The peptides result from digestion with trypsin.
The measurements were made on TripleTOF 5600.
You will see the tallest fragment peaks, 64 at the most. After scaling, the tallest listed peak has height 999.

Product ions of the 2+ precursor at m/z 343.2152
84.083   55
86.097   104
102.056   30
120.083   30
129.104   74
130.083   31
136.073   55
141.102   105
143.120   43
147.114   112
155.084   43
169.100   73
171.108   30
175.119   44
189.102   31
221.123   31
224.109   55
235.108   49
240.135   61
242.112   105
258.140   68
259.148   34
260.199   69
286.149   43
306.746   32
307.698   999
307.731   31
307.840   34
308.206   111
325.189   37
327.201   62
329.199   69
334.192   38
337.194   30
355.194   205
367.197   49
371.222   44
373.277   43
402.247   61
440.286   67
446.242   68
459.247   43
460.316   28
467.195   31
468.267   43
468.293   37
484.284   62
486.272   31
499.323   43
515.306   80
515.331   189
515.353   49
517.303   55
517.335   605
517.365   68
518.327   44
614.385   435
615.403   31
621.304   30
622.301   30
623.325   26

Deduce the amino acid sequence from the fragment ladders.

Given a precursor m/z of 343.2152 and a charge of 2+, the neutral mass equals 684.416 Da.

With water plus a proton (19.018) as the starting point, the y ladder from the C-terminus reads:
y1 147.114: +128.096 = K
y2 260.199: +113.085 = L/I
y3 373.277: +113.078 = L/I
y4 460.316: +87.039 = S
y5 517.335: +57.019 = G
y6 614.385: +97.050 = P
Delta (MH+ - last y): 71.04 = A

Spectrum assigned to APGSLIK (calc. 684.417 Da). Caveat: nothing in these steps tells L from I.

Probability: 99%
Explained peaks: 86.097 imm(L/I), 129.104 y1-H2O, 141.102 a2, 147.114 y1, 155.084 int(PG), 169.100 b2, 260.199 y2, 307.698 y6²⁺, 373.277 y3, 460.316 y4, 499.323 y5-H2O, 517.335 y5, 614.385 y6